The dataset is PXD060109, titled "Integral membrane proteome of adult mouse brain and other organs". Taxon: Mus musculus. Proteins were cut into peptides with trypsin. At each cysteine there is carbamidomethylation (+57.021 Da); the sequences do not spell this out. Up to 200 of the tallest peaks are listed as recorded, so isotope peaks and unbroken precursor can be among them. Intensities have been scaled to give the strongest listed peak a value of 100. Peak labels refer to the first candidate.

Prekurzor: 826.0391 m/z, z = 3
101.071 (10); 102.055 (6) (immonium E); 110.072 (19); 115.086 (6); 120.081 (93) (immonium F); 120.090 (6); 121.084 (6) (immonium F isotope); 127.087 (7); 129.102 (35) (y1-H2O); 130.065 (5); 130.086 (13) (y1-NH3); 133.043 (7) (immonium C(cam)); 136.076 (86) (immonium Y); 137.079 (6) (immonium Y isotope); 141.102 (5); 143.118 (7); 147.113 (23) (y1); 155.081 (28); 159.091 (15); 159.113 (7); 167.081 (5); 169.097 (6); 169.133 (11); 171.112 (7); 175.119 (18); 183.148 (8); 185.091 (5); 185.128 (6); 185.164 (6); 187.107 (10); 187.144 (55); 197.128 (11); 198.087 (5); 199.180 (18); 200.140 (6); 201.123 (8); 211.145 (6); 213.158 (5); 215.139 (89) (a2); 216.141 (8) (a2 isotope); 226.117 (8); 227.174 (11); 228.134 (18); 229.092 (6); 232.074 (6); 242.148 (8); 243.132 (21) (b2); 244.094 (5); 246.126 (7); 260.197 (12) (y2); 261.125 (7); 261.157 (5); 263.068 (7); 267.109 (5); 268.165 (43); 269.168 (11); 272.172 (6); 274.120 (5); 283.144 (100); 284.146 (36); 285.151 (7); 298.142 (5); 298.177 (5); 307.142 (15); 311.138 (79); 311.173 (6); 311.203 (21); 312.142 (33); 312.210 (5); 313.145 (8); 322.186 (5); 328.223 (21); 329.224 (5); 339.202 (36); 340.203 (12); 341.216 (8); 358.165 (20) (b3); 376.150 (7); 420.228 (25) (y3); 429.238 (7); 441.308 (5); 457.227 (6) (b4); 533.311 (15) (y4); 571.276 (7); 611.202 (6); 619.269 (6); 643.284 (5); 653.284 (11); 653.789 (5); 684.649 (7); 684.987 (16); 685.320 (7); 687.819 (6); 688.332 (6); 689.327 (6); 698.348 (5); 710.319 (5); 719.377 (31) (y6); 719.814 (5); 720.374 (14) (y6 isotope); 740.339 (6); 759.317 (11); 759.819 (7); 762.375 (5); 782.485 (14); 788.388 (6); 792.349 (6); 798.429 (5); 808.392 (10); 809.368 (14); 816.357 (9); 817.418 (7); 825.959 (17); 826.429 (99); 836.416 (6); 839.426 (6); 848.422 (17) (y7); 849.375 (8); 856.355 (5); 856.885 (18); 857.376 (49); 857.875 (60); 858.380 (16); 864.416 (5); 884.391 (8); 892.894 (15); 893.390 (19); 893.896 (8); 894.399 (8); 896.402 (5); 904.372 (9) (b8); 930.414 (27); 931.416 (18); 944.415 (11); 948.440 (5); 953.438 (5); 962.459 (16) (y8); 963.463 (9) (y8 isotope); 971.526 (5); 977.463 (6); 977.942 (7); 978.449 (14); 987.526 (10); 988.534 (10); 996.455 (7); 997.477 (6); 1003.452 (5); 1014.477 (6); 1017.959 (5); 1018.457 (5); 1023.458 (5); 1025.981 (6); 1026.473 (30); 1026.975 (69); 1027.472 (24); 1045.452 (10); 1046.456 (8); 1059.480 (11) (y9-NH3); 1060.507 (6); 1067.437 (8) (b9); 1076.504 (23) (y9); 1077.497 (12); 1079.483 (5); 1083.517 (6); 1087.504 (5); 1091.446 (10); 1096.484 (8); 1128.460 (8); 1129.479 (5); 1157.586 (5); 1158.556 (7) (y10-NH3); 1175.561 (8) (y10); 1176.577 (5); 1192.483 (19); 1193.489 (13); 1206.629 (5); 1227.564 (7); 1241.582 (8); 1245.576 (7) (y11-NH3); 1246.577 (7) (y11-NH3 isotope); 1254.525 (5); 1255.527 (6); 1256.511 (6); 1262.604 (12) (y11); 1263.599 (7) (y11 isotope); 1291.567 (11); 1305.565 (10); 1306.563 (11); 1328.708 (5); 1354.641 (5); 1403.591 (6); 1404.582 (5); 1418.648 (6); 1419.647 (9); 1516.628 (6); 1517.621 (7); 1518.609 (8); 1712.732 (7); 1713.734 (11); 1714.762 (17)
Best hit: LEDVADM[+15.9949]NYFSVNNEGEICIK 99%
PTMs: oxidation on M7; Calculated monoisotopic mass: 2475.0934 Da; Precursor error: +0.8 ppm; Share of listed intensity explained: 25%; Cleavages seen: 15 of 20; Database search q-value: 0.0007; Protein's organism: Mus musculus; Order taken from the database: L1-E2, A5-N8, G16-E17